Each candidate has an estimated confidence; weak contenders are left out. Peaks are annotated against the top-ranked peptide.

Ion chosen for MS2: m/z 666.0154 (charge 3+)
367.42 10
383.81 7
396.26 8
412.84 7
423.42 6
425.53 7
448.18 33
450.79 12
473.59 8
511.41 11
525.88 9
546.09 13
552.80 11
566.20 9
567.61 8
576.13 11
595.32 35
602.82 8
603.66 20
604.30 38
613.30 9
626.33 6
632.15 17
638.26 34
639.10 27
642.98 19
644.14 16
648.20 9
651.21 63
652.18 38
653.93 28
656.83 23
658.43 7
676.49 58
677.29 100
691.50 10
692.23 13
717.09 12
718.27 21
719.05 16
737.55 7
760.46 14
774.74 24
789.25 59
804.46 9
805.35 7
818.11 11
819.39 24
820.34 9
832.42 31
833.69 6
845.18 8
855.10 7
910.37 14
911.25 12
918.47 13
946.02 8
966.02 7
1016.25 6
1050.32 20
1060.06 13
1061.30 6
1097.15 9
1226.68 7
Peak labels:
423.42,b8++
448.18,y4+
473.59,b9++
525.88,y9++
576.13,y10++
595.32,b11-H2O++
602.82,y11-H2O++
604.30,b11++
676.49,y6+
677.29,b6+
717.09,y13++
718.27,b13++
774.74,b14++
789.25,y7+
832.42,b15++
1050.32,y9+
Best hit: KNSYAIPATNFIDLDSAR - confident
Modifications: none
Calculated mass: 1995.0062 Da
Explained intensity: 42%
Bonds covered: 9 of 17
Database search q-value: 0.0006
Source protein: Fructose-bisphosphate aldolase class II/tagatose 1,6-diphosphate aldolase GatY/KbaY (C8U37_11144, A0A2T5IJH8)
Position in protein: 14-31

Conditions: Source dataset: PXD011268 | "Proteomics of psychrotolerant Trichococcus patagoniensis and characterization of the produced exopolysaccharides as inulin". The sample analysed here came from Trichococcus patagoniensis. Sample details: strain: DSM 18806T; material: cells; treatment: growth at 0 °C; extract: French press lysate, in-gel tryptic digest; fraction: gel slice c. Digestion protease: trypsin. Spectra were acquired by CID fragmentation; the instrument was LTQ Orbitrap. Expect fragment mass errors of up to 0.5 m/z.